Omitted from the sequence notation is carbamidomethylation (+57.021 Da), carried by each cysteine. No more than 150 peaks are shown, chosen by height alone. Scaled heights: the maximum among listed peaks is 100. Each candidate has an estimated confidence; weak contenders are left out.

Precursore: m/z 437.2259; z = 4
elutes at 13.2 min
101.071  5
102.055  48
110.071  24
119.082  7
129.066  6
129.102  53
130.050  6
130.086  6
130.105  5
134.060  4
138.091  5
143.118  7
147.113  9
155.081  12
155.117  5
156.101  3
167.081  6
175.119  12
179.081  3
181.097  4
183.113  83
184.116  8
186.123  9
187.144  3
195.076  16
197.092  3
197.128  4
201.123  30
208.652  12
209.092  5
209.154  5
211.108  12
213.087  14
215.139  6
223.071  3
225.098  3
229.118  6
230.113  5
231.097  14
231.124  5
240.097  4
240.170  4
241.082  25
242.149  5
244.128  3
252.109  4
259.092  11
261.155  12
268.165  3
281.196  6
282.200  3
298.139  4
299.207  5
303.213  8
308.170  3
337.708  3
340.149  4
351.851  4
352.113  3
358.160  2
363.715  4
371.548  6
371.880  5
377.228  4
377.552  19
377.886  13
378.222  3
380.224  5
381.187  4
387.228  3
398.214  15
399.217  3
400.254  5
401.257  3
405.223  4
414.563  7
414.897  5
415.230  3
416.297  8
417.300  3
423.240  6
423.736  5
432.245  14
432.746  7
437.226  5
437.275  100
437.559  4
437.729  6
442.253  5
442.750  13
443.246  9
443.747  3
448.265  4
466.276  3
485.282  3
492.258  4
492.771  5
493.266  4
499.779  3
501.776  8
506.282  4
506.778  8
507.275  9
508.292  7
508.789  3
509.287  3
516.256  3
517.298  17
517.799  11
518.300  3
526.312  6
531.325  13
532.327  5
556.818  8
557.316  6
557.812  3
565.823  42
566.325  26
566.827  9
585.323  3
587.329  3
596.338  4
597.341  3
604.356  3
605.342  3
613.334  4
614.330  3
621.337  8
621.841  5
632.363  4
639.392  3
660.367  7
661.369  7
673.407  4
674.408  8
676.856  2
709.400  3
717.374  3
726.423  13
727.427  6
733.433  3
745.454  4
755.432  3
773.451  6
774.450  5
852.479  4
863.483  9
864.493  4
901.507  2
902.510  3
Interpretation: EVEEEPGIHSLKHNK (confident, 99%)
Mods: none
Formula: C75H120N22O26
Calculated mass: 1744.8744 Da
Intensity explained: 42%
Bond coverage: 11 of 14
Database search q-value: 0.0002
Protein match: Hypoxia up-regulated protein 1 (HYOU1, Q9Y4L1)
Residues: 452-466
Organism: Homo sapiens
Residues whose order the peaks leave open: E1-V2, G7-I8
Matched peaks:
a1: 102.055
imm H: 110.071
y1-H2O: 129.102
y1-NH3: 130.086
y1-H2O isotope: 130.105
y1: 147.113
a2: 201.123
b2-H2O: 211.108
b2: 229.118
y2-NH3: 244.128
y2: 261.155
int. PGI: 268.165
int. GIH: 308.170
b3-H2O: 340.149
b3: 358.160
y6++: 363.715
y10+++: 377.552
y10+++ isotope: 377.886
y10+++ 2nd isotope: 378.222
y3-NH3: 381.187
y3: 398.214
y3 isotope: 399.217
int. PGIH: 405.223
y7-H2O++: 423.240
y7-NH3++: 423.736
y7++: 432.245
y7++ isotope: 432.746
precursor++++: 437.226
int. HSLK: 466.276
int. PGIHS: 492.258
y9-H2O++: 508.292
y9-H2O++ isotope: 508.789
y9-H2O++ 2nd isotope: 509.287
y9++: 517.298
y9++ isotope: 517.799
y9++ 2nd isotope: 518.300
y4: 526.312
y10-H2O++: 556.818
y10-H2O++ isotope: 557.316
y10-H2O++ 2nd isotope: 557.812
y10++: 565.823
y10++ isotope: 566.325
y10++ 2nd isotope: 566.827
int. PGIHSL: 605.342
y11-H2O++: 621.337
y11-H2O++ isotope: 621.841
y5: 639.392
y6-NH3: 709.400
y6: 726.423
y6 isotope: 727.427
y7: 863.483
y7 isotope: 864.493

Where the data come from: Source organism: Homo sapiens. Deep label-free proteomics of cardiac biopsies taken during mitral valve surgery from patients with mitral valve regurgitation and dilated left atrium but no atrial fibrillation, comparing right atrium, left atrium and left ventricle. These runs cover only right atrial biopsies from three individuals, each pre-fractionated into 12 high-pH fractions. Sample conditions: material: right atrium biopsy; clinical group: mitral valve regurgitation; fraction: 3. The protease used was trypsin. Mass spectrometer Q Exactive, fragmentation HCD.